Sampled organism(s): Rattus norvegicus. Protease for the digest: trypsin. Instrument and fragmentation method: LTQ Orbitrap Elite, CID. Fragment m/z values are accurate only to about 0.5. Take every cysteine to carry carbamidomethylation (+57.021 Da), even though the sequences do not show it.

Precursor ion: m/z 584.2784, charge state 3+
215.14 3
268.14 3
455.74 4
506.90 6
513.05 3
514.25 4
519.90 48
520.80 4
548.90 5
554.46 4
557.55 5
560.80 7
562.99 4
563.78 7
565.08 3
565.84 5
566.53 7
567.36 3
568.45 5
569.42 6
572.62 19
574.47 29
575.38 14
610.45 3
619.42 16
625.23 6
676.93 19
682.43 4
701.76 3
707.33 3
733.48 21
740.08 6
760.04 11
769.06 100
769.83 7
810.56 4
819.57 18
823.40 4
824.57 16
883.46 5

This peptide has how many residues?
Number of residues: 15.

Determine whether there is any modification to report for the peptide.
No, there is none to report.

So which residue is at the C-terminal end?
Lysine (K)

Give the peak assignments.
625.23 y5, 823.40 y7 +PT, 619.42 y10(2+) +YHN, 676.93 y11(2+) +D, 733.48 y12(2+) +L, 769.06 y13(2+) +A, 819.57 y14(2+) +T, 215.14 b2 +LT, 514.25 b5 +ALD, 563.78 b10(2+), 760.04 y13-18(2+), 268.14 b3-18

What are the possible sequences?
LTALDYHNPTGFNCK - 99%

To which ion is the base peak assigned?
m/z 769.06: y13(2+), the last 13 residues (ALDYHNPTGFNCK), charge 2+.

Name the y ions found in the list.
y5, y7, y10, y11, y12, y13 and y14.

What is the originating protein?
RNA transcription, translation and transport factor protein (Rtraf, Q6QI16), residues 6 to 20; it is shared, with other genes numbering 1.